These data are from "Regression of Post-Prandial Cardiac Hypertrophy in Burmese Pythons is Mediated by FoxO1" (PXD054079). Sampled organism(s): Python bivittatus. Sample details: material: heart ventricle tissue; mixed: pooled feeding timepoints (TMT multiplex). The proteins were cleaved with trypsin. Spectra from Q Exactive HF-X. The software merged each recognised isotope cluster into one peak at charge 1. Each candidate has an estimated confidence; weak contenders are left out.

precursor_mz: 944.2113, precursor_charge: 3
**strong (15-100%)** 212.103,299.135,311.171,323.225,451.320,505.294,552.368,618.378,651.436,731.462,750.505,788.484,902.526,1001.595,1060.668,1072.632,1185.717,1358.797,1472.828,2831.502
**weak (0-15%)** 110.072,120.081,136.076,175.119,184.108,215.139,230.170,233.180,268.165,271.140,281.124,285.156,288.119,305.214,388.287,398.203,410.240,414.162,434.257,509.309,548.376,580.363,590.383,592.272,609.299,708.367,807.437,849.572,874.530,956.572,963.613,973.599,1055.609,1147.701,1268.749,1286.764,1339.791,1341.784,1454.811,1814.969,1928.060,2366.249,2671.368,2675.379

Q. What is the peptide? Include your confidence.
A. [TMTpro]-EALLGNVAITADPNSPNVVVTK[TMTpro] (99%)

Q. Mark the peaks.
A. 184.108 is int(PN-CO), 212.103 is int(PN), 215.139 is int(IT), 271.140 is int(GNV), 281.124 is int(PNS-H2O), 285.156 is int(LGN), 288.119 is int(TAD), 299.135 is int(PNS), 305.214 is tag ion, 311.171 is int(PNV), 398.203 is int(SPNV), 410.240 is int(PNVV), 414.162 is int(DPNS), 434.257 is b1, 451.320 is y1, 505.294 is b2, 509.309 is int(PNVVV), 552.368 is y2, 590.383 is a3, 609.299 is int(PNSPNV), 618.378 is b3, 651.436 is y3, 731.462 is b4, 750.505 is y4, 788.484 is b5, 849.572 is y5, 874.530 is a6, 902.526 is b6, 963.613 is y6, 973.599 is a7, 1001.595 is b7, 1055.609 is b8-NH3, 1060.668 is y7, 1072.632 is b8, 1147.701 is y8, 1185.717 is b9, 1268.749 is b10-H2O, 1286.764 is b10, 1339.791 is b11-H2O, 1358.797 is y10, 1454.811 is b12-H2O, 1472.828 is b12

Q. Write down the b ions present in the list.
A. b1, b2, b3, b4, b5, b6, b7, b8, b9, b10 and b12.